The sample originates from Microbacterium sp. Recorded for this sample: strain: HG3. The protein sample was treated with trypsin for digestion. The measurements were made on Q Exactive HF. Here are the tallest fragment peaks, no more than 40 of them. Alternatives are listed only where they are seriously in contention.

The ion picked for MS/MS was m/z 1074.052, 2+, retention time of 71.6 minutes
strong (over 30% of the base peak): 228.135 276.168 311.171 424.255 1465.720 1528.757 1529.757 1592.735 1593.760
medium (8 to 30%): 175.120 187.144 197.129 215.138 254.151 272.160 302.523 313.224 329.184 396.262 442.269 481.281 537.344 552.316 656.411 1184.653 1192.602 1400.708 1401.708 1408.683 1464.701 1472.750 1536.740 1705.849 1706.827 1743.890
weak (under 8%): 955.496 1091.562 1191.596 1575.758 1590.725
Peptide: IGGLTIGAGTDTASEM[+15.9949]GPLITR (0.85) / other (0.15)
PTMs: oxidation on M16; Monoisotopic mass: 2146.0940 Da; Share of listed intensity explained: 41%; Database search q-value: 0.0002; Stretches of unproven order: I1-G3, L4-T5, I6-A8, G9-D11, T12-M16, G17-I20
What each peak is: b5-18 424.255; y2 276.168; b3 228.135; y16-64 1528.757; y1 175.120; b5 442.269; int. GGLT 329.184; y14 1464.701; y6 656.411; int. GLT-18 254.151; b6-18 537.344; y17 1705.849; y14-64 1400.708; int. GLT 272.160; y11 iso1 1192.602; y11 1191.596; y16-17 1575.758